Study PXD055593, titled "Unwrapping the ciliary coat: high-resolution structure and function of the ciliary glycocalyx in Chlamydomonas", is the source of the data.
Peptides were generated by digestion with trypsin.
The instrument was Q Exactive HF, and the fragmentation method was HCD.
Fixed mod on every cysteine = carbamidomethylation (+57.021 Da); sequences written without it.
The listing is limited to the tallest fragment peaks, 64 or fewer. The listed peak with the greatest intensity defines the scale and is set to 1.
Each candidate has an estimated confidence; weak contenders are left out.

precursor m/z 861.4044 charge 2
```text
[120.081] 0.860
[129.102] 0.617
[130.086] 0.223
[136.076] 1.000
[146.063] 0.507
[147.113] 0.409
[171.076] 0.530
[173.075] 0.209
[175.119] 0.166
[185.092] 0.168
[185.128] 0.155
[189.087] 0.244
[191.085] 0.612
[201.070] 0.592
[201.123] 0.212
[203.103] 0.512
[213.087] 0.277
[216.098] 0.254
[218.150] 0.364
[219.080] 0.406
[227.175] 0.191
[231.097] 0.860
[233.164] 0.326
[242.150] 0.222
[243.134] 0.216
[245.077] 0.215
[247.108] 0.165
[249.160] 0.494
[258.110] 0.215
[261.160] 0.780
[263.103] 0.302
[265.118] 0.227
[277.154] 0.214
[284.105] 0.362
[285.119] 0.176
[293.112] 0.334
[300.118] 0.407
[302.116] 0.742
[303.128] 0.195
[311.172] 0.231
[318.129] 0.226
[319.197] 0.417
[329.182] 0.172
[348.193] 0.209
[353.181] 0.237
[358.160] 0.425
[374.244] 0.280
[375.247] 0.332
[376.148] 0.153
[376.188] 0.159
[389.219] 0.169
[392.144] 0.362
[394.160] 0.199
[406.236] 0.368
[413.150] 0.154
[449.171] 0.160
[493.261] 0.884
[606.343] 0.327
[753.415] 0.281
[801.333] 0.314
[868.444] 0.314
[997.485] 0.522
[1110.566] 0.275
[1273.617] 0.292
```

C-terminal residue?
Lysine, i.e. K.

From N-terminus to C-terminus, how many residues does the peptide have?
15 amino acid residues.

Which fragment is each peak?
ion	m/z
immonium Y	136.076
y5	493.261
int. TE	231.097
immonium F	120.081
int. FL	261.160
b3-H2O	302.116
y1-H2O	129.102
a2	191.085
b2-H2O	201.070
int. ST-H2O	171.076
y9	997.485
int. TE-CO	203.103
int. YL-CO	249.160
int. LED	358.160
y3	319.197
y1	147.113
int. STE-H2O	300.118
b2	219.080
y2	218.150
int. EDF	392.144
int. EY	293.112
y6	606.343
int. FL-CO	233.164
y8	868.444
int. DF	263.103
y11	1273.617
y7	753.415
int. TE-H2O	213.087
y10	1110.566
int. ST	189.087
int. EY-CO	265.118
int. STE	318.129
y1-NH3	130.086
int. LE	243.134
int. ED	245.077
int. YL	277.154
y2-NH3	201.123
int. FLS	348.193
int. TEY	394.160
b4	449.171
int. DFL	376.188
int. TEY-H2O	376.148

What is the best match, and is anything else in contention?
MSTEYLEDFLSSTAK
Confidence: confident, 99%
Other possibilities: none

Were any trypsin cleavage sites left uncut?
None were missed.

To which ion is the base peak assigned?
At m/z 136.076 the ion is immonium Y, which denotes the immonium ion of tyrosine.